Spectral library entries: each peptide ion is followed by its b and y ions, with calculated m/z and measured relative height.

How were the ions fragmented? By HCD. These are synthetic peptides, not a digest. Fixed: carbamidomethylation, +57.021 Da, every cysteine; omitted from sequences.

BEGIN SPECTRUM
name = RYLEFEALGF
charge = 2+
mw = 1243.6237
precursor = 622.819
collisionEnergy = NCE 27
m/z (Th), Height, assignment
166.086, 39, y1
223.108, 58, y2
336.192, 9, y3
407.229, 2, y4
419.708, 11, b6++
433.256, 2, b3
455.227, 17, b7++
511.769, 2, b8++
540.280, 3, b9++
562.298, 8, b4
709.367, 9, b5
838.409, 35, b6
909.446, 100, b7
1022.531, 78, b8
1079.552, 35, b9
END SPECTRUM

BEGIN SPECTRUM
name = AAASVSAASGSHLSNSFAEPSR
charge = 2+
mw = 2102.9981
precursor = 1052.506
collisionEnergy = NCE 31
m/z (Th), Height, assignment
143.081, 8, b2
175.119, 16, y1
214.119, 18, b3
301.151, 23, b4
359.204, 100, y3
487.251, 15, b6
488.246, 22, y4
559.283, 28, y5
629.325, 9, b8
706.352, 15, y6
738.347, 16, y14++
793.384, 20, y7
809.384, 14, y16++
852.900, 26, y17++
907.427, 16, y8
945.951, 13, y19++
981.469, 15, y20++
994.459, 74, y9
997.470, 17, b12
1107.543, 37, y10
1110.554, 22, b13
1244.602, 33, y11
1331.634, 14, y12
1388.655, 47, y13
1475.687, 57, y14
1546.724, 44, y15
1617.762, 27, y16
1704.794, 46, y17
1745.809, 20, b19
END SPECTRUM

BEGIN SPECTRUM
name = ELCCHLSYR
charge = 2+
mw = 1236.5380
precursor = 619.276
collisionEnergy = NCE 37
m/z (Th), Height, assignment
175.119, 53, y1
243.134, 12, b2
338.182, 52, y2
403.165, 7, b3
418.198, 14, y6++
425.214, 100, y3
498.213, 39, y7++
538.298, 97, y4
554.755, 11, y8++
675.357, 90, y5
700.254, 6, b5
813.338, 3, b6
835.388, 83, y6
995.419, 82, y7
1108.503, 3, y8
END SPECTRUM

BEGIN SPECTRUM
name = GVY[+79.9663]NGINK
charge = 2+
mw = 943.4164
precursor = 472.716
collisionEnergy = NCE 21
m/z (Th), Height, assignment
147.113, 9, y1
157.097, 38, b2
261.156, 17, y2
374.240, 3, y3
400.127, 20, b3
431.261, 11, y4
444.205, 11, y7++
514.170, 3, b4
545.304, 14, y5
571.191, 3, b5
684.275, 4, b6
788.334, 100, y6
798.318, 4, b7
END SPECTRUM

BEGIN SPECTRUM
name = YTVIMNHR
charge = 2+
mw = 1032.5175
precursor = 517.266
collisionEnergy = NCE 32
m/z (Th), Height, assignment
175.119, 14, y1
265.118, 32, b2
279.134, 3, y4++
312.178, 6, y2
335.676, 15, y5++
364.187, 6, b3
385.211, 21, y6++
426.221, 20, y3
435.734, 12, y7++
477.271, 2, b4
557.261, 78, y4
670.345, 100, y5
769.414, 88, y6
870.461, 26, y7
END SPECTRUM

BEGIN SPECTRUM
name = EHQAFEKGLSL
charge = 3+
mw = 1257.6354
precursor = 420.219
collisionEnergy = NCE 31
m/z (Th), Height, assignment
110.071, 15, imm(H)
132.102, 100, y1
219.134, 33, y2
267.109, 72, b2
395.167, 64, b3
466.204, 45, b4
517.334, 16, y5
613.273, 26, b5
646.377, 19, y6
742.315, 24, b6
END SPECTRUM

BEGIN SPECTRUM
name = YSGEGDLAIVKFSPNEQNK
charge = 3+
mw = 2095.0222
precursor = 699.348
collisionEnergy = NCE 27
m/z (Th), Height, assignment
147.113, 2, y1
251.103, 34, b2
261.156, 6, y2
308.124, 2, b3
365.180, 2, y6++
389.214, 3, y3
437.167, 4, b4
518.257, 2, y4
546.278, 5, y9++
595.812, 4, y10++
609.215, 1, b6
652.354, 5, y11++
687.872, 12, y12++
729.353, 19, y6
744.414, 12, y13++
793.336, 2, b8
801.928, 5, y14++
816.385, 14, y7
830.439, 37, y15++
894.960, 11, y16++
906.420, 3, b9
923.471, 100, y17++
963.453, 22, y8
966.987, 69, y18++
1091.548, 15, y9
1190.616, 15, y10
1303.700, 5, y11
1374.738, 3, y12
END SPECTRUM